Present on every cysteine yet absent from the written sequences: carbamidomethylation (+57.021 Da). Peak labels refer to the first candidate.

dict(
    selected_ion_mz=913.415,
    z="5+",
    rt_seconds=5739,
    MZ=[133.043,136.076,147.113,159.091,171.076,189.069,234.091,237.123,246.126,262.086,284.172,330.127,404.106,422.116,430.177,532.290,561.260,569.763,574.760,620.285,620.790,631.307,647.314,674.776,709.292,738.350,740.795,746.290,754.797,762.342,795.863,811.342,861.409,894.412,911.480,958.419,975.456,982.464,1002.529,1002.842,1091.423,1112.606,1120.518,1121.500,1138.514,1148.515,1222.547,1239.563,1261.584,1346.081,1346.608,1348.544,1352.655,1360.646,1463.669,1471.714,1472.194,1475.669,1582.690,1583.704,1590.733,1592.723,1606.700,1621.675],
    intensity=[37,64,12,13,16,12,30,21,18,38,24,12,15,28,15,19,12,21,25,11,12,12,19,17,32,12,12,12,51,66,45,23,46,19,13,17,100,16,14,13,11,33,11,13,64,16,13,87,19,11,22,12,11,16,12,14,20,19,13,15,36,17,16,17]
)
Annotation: y8 at 975.456, y10 at 1239.563, y6 at 762.342, y9 at 1138.514, Imm-Y at 136.076, b13²⁺ at 754.797, y7 at 861.409, b2 at 262.086, a1 at 133.043, a2 at 234.091, b3 at 422.116, y2 at 284.172, b14²⁺ at 811.342, y9²⁺ at 569.763, y4 at 532.290, y5 at 647.314, b12²⁺ at 674.776, y8-NH3 at 958.419, b14 at 1621.675, b3-H2O at 404.106, y13 13C at 1583.704, Imm-W at 159.091, y9-NH3 at 1121.500, y10-NH3 at 1222.547, y13 at 1582.690, int VDD at 330.127, b13-NH3²⁺ at 746.290, y1 at 147.113, b12 at 1348.544, y10²⁺ 13C at 620.790, y14³⁺ at 561.260, y9-H2O at 1120.518, y11 at 1352.655, y10²⁺ at 620.285, b10 at 1091.423
Interpretation: CTCVGNGRGEWACIPYSQLRDQCIVDDITYNVN[Deamidated]DTFHK 90%
Mods: deamidation on N33; Calculated monoisotopic mass: 4562.0148 Da; Cleavages seen: 18 of 37; Taxon: Mus musculus; Measured neutral mass: 4562.039 Da

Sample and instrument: The biological material was derived from Mus musculus. Recorded for this sample: material: extracellular matrix deposited by neonatal dermal fibroblasts; genotype: Spag17 heterozygous; extract: decellularized matrix, urea solubilized, deglycosylated, Lys-C/trypsin digest. The protease here was trypsin. Recorded on LTQ Orbitrap Velos.